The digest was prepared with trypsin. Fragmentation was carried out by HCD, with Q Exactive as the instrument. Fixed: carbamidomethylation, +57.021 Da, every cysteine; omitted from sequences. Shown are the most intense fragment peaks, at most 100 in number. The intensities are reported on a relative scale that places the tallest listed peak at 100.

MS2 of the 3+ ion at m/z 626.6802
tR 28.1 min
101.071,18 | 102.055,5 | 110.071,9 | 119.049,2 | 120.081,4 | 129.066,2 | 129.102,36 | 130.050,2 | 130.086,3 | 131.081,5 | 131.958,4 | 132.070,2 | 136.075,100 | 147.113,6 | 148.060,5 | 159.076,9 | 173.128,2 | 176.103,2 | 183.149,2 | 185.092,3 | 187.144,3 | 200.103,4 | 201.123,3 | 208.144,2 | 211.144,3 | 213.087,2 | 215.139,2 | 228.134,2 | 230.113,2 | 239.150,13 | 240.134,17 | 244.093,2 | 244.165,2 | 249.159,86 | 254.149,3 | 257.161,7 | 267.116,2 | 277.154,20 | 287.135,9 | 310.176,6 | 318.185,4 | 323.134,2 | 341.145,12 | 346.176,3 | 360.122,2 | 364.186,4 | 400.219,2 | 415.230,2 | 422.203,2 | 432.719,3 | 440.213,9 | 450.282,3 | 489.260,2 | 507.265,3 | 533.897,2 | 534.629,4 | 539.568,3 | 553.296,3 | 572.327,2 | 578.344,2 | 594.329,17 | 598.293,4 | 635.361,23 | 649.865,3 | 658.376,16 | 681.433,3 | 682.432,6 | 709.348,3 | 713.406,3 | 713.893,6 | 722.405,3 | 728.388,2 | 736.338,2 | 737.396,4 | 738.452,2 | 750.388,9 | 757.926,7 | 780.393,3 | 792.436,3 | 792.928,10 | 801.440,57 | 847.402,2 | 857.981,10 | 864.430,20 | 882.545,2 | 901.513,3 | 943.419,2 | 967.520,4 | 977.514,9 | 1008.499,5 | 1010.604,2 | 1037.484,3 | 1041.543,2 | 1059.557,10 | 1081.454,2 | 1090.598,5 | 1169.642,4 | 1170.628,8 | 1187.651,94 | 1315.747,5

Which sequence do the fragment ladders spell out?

With a charge of 3+, the precursor at m/z 626.6802 amounts to 1877.019 Da as a neutral molecule.

y fragments, read from the C-terminus, starting with one water and one proton (19.018):
y1 147.113: +128.095 = K
y3 450.282: +303.169 = perhaps F + R (order unknown)
y4 578.344: +128.062 = Q
y5 635.361: +57.017 = G
y6 750.388: +115.027 = D
y7 864.430: +114.042 = N
y8 977.514: +113.084 = L/I
y9 1090.598: +113.084 = L/I
y10 1187.651: +97.053 = P
y11 1315.747: +128.096 = K
Delta (MH+ - last y): 562.28 = unidentified residues

The b ladder begins at 1.007 (a proton) and is read from the N-terminus:
b2 277.154: +276.147 = perhaps L/I + Y (order unknown)
b3 364.186: +87.032 = S
b ion 901.513: +537.327 = unidentified residues

Given the precursor mass, the b ion at 364.186 and the y ion at 1315.747 break bonds that are 199.10 apart: perhaps A + Q (order unknown)

Sequence with mass gaps: {276.147}S{199.10}KPLLNDGQ{303.169}K. L stands for leucine or isoleucine, which have the same mass.

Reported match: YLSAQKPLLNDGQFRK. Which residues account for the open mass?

YL accounts for the 276.147 gap (calc. 276.147).
AQ accounts for the 199.10 gap (calc. 199.096).
FR accounts for the 303.169 gap (calc. 303.170).
The whole peptide comes to 1877.016 Da, against 1877.019 measured.

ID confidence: secure
Fragment matches:
y1 147.113
y3 450.282
y4 578.344
y5 635.361
y5^2 318.185
y6 750.388
y7 864.430
y7^2 432.719
y8 977.514
y8^2 489.260
y9 1090.598
y10 1187.651
y10^2 594.329
y11 1315.747
y11^2 658.376
y12^2 722.405
y13^2 757.926
y14^2 801.440
y14^3 534.629
y15^2 857.981
y15^3 572.327
b2 277.154
b3 364.186
b8 901.513
y1-H2O 129.102
y1-NH3 130.086
y7-NH3 847.402
y10-H2O 1169.642
y10-NH3 1170.628
y11-NH3^2 649.865
y12-H2O^2 713.406
y12-NH3^2 713.893
y14-H2O^2 792.436
y14-NH3^2 792.928
b3-H2O 346.176
a2 249.159
internal SA-CO 131.081
internal SA 159.076
internal LS-CO 173.128
internal PL-CO 183.149
internal AQ 200.103
internal LS 201.123
internal PL 211.144
internal LN 228.134
internal QK 257.161
internal SAQ 287.135
internal LSAQ 400.219
internal SAQK 415.230
internal PLLND 553.296
immonium Q 101.071
immonium F 120.081
immonium Y 136.075